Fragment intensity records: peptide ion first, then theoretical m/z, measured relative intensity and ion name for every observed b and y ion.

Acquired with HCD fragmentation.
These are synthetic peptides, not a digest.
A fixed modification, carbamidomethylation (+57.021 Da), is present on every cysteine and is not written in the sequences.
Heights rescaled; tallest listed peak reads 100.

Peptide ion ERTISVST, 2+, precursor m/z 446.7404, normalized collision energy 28
120.066 | 64 y1+
207.098 | 57 y2+
286.151 | 3 b2+
294.161 | 3 b5++
306.166 | 1 y3+
343.695 | 1 b6++
382.219 | 1 y7++
387.211 | 6 b7++
500.283 | 11 b4+
587.315 | 58 b5+
686.383 | 100 b6+
773.415 | 36 b7+

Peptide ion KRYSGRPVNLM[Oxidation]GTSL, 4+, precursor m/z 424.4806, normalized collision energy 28
132.102 | 78 y1+
219.134 | 65 y2+
353.533 | 8 b9+++
374.714 | 5 b6++
391.228 | 28 b10+++
440.240 | 40 b11+++
459.247 | 22 b12+++
472.775 | 5 b8++
492.930 | 28 b13+++
521.940 | 8 b14+++
529.796 | 53 b9++
580.808 | 3 y11++
586.338 | 100 b10++
659.856 | 74 b11++
688.367 | 49 b12++
738.891 | 10 b13++

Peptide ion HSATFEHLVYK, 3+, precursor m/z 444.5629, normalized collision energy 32
147.113 | 39 y1+
225.098 | 15 b2+
296.135 | 5 b3+
310.176 | 43 y2+
330.197 | 19 y5++
337.151 | 1 b6++
394.719 | 2 y6++
397.183 | 28 b4+
405.680 | 100 b7++
409.245 | 21 y3+
462.222 | 41 b8++
468.253 | 4 y7++
511.756 | 12 b9++
518.777 | 8 y8++
522.329 | 22 y4+
544.251 | 12 b5+
554.295 | 2 y9++
593.288 | 2 b10++
597.811 | 4 y10++
659.388 | 15 y5+
673.294 | 41 b6+
788.430 | 8 y6+
810.353 | 12 b7+
923.437 | 1 b8+
935.499 | 5 y7+
1022.505 | 1 b9+
1036.546 | 4 y8+

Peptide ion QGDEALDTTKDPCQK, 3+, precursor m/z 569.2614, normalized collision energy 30
147.113 | 18 y1+
186.087 | 11 b2+
275.171 | 7 y2+
388.192 | 11 y6++
435.202 | 4 y3+
438.716 | 9 y7++
489.240 | 20 y8++
532.255 | 100 y4+
546.753 | 45 y9++
603.295 | 57 y10++
638.814 | 56 y11++
647.282 | 15 y5+
703.335 | 16 y12++
760.849 | 10 y13++
775.377 | 29 y6+
789.359 | 20 y14++
977.472 | 7 y8+
1092.499 | 10 y9+

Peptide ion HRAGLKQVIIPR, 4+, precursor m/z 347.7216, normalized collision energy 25
136.589 | 3 y2++
175.119 | 41 y1+
264.493 | 9 b7+++
272.172 | 100 y2+
294.167 | 4 b2+
297.515 | 18 b8+++
332.206 | 24 b6++
335.210 | 6 b9+++
385.256 | 81 y3+
396.235 | 45 b7++
445.770 | 51 b8++
498.340 | 62 y4+
502.312 | 31 b9++
535.310 | 9 b5+
597.408 | 18 y5+
663.405 | 10 b6+

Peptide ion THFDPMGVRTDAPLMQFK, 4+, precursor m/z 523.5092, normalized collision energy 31
147.113 | 19 y1+
239.114 | 48 b2+
294.181 | 29 y2+
382.212 | 21 y6++
386.182 | 14 b3+
422.240 | 4 y3+
501.209 | 41 b4+
553.280 | 72 y4+
598.262 | 24 b5+
629.288 | 61 b11++
653.353 | 4 y11++
664.806 | 100 b12++
666.364 | 33 y5+
681.864 | 44 y12++
747.384 | 11 y13++
763.417 | 15 y6+
769.875 | 5 b14++

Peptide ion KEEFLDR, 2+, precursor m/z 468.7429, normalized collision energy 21
175.119 | 16 y1+
258.145 | 14 b2+
387.187 | 23 b3+
550.298 | 53 y4+
679.341 | 100 y5+

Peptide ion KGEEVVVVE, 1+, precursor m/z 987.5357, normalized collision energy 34
148.060 | 2 y1+
186.124 | 5 b2+
247.129 | 3 y2+
315.166 | 15 b3+
444.209 | 28 b4+
543.277 | 90 b5+
642.346 | 100 b6+
741.414 | 72 b7+
840.483 | 29 b8+

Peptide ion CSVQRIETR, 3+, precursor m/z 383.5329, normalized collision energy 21
175.119 | 2 y1+
248.070 | 11 b2+
259.650 | 1 y4++
276.167 | 14 y2+
316.153 | 3 b5++
337.701 | 21 y5++
347.138 | 3 b3+
372.695 | 1 b6++
401.730 | 61 y6++
405.209 | 10 y3+
437.216 | 3 b7++
451.264 | 100 y7++
475.197 | 1 b4+
494.780 | 96 y8++
518.293 | 4 y4+
631.298 | 1 b5+

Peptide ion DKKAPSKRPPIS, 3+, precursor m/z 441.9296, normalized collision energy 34
106.050 | 100 y1+
244.129 | 18 b2+
413.239 | 48 y4+
441.264 | 56 y8++
476.782 | 21 y9++
540.830 | 76 y10++
609.870 | 23 b11++
881.520 | 23 y8+

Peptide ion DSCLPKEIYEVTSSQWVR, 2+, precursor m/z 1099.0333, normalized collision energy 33
175.119 | 30 y1+
203.066 | 7 b2+
274.187 | 6 y2+
363.097 | 85 b3+
460.267 | 10 y3+
476.181 | 11 b4+
573.234 | 3 b5+
588.325 | 7 y4+
618.284 | 2 b10++
675.357 | 10 y5+
701.329 | 2 b6+
762.389 | 25 y6+
812.920 | 8 y13++
830.371 | 28 b7+
861.446 | 65 y14++
863.437 | 55 y7+
917.989 | 9 y15++
943.455 | 13 b8+
962.505 | 45 y8+
998.004 | 4 y16++
1041.520 | 9 y17++
1091.548 | 55 y9+
1106.519 | 3 b9+
1235.561 | 2 b10+
1254.611 | 98 y10+
1334.630 | 2 b11+
1367.695 | 61 y11+
1435.677 | 2 b12+
1496.738 | 57 y12+
1624.833 | 18 y13+
1721.886 | 100 y14+
1834.970 | 3 y15+

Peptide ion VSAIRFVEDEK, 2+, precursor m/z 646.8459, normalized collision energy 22
147.113 | 17 y1+
187.108 | 1 b2+
258.145 | 27 b3+
276.155 | 88 y2+
391.182 | 16 y3+
520.225 | 6 y4+
527.330 | 3 b5+
553.796 | 5 y9++
573.793 | 3 b10++
597.312 | 7 y10++
619.293 | 3 y5+
766.362 | 1 y6+
773.467 | 6 b7+
902.509 | 17 b8+
922.463 | 1 y7+
1017.536 | 100 b9+
1106.584 | 1 y9+
1146.579 | 18 b10+

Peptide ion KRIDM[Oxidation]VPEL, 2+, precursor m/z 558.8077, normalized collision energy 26
132.102 | 4 y1+
261.145 | 2 y2+
285.203 | 1 b2+
330.679 | 1 b5++
358.197 | 88 y3+
380.213 | 10 b6++
428.739 | 18 b7++
457.266 | 3 y4+
493.260 | 60 b8++
513.314 | 11 b4+
604.301 | 3 y5+
660.350 | 8 b5+
759.418 | 100 b6+
985.514 | 10 b8+
988.513 | 1 y8+

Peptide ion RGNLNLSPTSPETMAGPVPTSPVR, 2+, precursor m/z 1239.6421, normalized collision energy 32
175.119 | 100 y1+
371.240 | 22 y3+
441.257 | 24 b4+
458.272 | 33 y4+
555.300 | 20 b5+
656.373 | 38 y6+
668.384 | 22 b6+
755.416 | 58 b7+
852.469 | 21 b8+
852.494 | 21 y8+
909.515 | 43 y9+
980.552 | 26 y10+
1040.548 | 54 b10+
1212.641 | 100 y12+
1266.644 | 61 b12+
1438.736 | 37 y14+
1525.768 | 31 y15+
1569.769 | 35 b15+
1626.790 | 35 b16+
1626.816 | 35 y16+
1723.843 | 48 b17+
1723.868 | 48 y17+
1810.900 | 21 y18+
1822.912 | 77 b18+